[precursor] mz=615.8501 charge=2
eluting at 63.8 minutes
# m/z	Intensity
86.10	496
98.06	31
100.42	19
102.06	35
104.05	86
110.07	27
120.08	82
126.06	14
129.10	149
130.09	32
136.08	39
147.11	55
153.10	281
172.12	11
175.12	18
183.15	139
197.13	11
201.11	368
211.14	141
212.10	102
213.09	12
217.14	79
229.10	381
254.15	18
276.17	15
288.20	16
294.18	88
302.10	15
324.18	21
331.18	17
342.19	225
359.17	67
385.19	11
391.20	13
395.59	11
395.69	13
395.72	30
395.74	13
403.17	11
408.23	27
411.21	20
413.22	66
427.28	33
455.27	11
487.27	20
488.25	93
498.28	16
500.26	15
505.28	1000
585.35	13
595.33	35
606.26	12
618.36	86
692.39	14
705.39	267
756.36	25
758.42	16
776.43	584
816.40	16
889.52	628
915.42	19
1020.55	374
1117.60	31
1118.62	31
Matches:
1. IPMLASLPNFK: 99%
Intensity explained: 86%
Bond coverage: 10 of 10
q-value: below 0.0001
Precursor neutral mass: 1229.686 Da
Ions assigned: [(505.28, "y4"), (889.52, "y8"), (776.43, "y7"), (86.10, "immonium L/I"), (229.10, "internal-PM"), (1020.55, "y9"), (201.11, "internal-PM-CO"), (705.39, "y6"), (342.19, "b3"), (129.10, "y1-H2O"), (211.14, "b2"), (183.15, "a2"), (212.10, "internal-PN"), (488.25, "y4-NH3"), (294.18, "y2"), (104.05, "immonium M"), (618.36, "y5"), (120.08, "immonium F"), (359.17, "internal-PNF"), (413.22, "internal-PMLA"), (147.11, "y1"), (595.33, "b6-H2O"), (427.28, "a4"), (130.09, "y1-NH3"), (1117.60, "y10"), (408.23, "y3"), (324.18, "b3-H2O"), (487.27, "y4-H2O"), (758.42, "y7-H2O"), (276.17, "y2-H2O"), (500.26, "internal-PMLAS"), (391.20, "y3-NH3"), (455.27, "b4")]

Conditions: The sample material stems from Schistosoma mansoni. Sample conditions: material: esophageal fragment; time: adult, 45 days after mouse infection. Proteins were proteolysed with trypsin.